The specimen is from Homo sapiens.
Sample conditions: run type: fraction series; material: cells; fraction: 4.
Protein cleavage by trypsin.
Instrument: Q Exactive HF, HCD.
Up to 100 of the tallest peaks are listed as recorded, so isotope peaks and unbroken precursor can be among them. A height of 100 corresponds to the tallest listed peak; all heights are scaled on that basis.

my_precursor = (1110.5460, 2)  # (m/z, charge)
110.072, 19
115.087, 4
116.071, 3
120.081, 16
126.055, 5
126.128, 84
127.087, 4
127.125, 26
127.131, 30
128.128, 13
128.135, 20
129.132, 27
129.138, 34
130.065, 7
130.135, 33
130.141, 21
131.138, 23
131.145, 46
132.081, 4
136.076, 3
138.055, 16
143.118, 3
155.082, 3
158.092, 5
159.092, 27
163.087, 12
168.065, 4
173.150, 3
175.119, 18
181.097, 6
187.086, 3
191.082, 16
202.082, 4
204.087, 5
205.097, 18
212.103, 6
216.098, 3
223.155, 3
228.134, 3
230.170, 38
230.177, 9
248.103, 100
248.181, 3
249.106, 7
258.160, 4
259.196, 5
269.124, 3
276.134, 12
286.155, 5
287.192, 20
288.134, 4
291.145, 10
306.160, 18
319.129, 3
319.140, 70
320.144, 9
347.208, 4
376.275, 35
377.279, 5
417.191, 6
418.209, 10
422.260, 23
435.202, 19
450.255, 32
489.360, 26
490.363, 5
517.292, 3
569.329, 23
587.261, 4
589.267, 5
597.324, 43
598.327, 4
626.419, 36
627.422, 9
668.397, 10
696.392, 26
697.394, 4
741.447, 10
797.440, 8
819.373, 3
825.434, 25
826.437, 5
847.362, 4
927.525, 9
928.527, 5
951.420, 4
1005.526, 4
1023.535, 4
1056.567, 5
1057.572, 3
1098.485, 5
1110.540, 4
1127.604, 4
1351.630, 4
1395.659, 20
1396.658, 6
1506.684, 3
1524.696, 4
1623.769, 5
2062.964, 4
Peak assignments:
175.119  y(1)
306.160  y(2)
435.202  y(3)
951.420  y(8)
1098.485  y(9)
1395.659  y(12)
1524.696  y(13)
1623.769  y(14)
287.192  b(1)
450.255  b(2)
597.324  b(3)
696.392  b(4)
825.434  b(5)
1023.535  b(7)
158.092  y(1)-NH3
417.191  y(3)-H2O
847.362  y(7)-NH3
1506.684  y(13)-H2O
1005.526  b(7)-H2O
259.196  a(1)
422.260  a(2)
569.329  a(3)
668.397  a(4)
797.440  a(5)
1110.540  p^2+
120.081  imm F
136.076  imm Y
230.170  tag ion
126.128  tag reporter
127.125  tag reporter
127.131  tag reporter
128.128  tag reporter
128.135  tag reporter
129.132  tag reporter
129.138  tag reporter
130.135  tag reporter
130.141  tag reporter
131.138  tag reporter
131.145  tag reporter
598.327  b(3) M+1
697.394  b(4) M+1
826.437  b(5) M+1
1396.658  y(12) M+1
Possible sequences:
  (tmt)-GYFVQ(deam)PTVFSNVTDEMR, 99%
Chemical formula: C97[13C]4H151N22[15N]O31S
Calculated monoisotopic mass: 2219.0772 Da
Precursor error: +0.1 ppm
Share of listed intensity explained: 56%
Backbone bonds with an ion: 11 of 16
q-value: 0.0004
From protein: Aldehyde dehydrogenase 1A1 (ALDH1A1, P00352)
Residues: 379-395